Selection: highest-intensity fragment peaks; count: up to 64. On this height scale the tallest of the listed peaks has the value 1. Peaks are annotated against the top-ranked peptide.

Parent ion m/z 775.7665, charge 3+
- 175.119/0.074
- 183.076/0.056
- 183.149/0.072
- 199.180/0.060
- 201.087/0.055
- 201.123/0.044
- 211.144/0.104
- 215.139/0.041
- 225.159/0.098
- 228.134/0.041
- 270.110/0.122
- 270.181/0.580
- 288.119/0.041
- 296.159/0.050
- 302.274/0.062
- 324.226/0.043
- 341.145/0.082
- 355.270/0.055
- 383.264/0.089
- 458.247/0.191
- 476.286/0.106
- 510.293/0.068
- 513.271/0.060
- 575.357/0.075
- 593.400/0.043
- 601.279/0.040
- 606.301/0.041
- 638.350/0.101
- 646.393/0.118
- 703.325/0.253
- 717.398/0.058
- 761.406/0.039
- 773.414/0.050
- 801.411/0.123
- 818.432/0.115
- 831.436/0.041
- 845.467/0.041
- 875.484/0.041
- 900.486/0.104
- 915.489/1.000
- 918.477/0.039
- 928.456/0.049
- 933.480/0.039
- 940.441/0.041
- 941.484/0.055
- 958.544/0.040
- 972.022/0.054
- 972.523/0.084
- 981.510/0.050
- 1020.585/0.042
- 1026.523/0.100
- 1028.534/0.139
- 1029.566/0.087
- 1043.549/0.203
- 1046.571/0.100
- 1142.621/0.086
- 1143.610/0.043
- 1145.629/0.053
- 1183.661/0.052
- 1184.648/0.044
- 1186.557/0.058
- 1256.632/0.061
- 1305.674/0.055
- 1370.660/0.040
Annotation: 175.119 y1 +R, 476.286 y4 +TLS, 575.357 y5 +V, 646.393 y6 +A, 761.406 y7 +D, 818.432 y8 +G, 915.489 y9 +P, 458.247 y9++, 1043.549 y10 +Q, 1142.621 y11 +V, 1305.674 y12 +Y, 972.022 y18++, 270.181 b3 +GVL, 383.264 b4 +I, 593.400 b6 +PL, 1183.661 b11, 801.411 y8-NH3, 1026.523 y10-NH3, 513.271 y10-H2O++, 355.270 a4, 183.149 internal IP-CO, 201.123 internal VT, 211.144 internal IP, 215.139 internal TL, 228.134 internal VQ, 270.110 internal PGD, 324.226 internal LIP, 341.145 internal PGDA, 510.293 internal PLLGE, 638.350 internal PLLGEQ, 972.523 y18++ iso1
Leading candidate: GVLIPLLGEQYVQPGDAVTLSR
Estimated confidence: 0.99
Formula: C105H173N27O32; Theoretical neutral mass: 2324.2740 Da; Bonds covered: 13 of 21; Protein: Inositol-pentakisphosphate 2-kinase (Esi_0020_0075, D8LHV4); Location: 84-105; Observed mass: 2324.278 Da; Order not shown by the fragments: G1-L3, P5-L6, L7-Q10, T19-S21

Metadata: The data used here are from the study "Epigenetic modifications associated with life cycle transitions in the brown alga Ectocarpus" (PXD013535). Sample: Ectocarpus siliculosus. Recorded for this sample: strain: Ec32; material: histones from isolated nuclei; extract: acid-extracted histones, SDS-PAGE gel band, protease digest. The proteins underwent trypsin digestion. Run on Q Exactive HF-X, fragmented with HCD.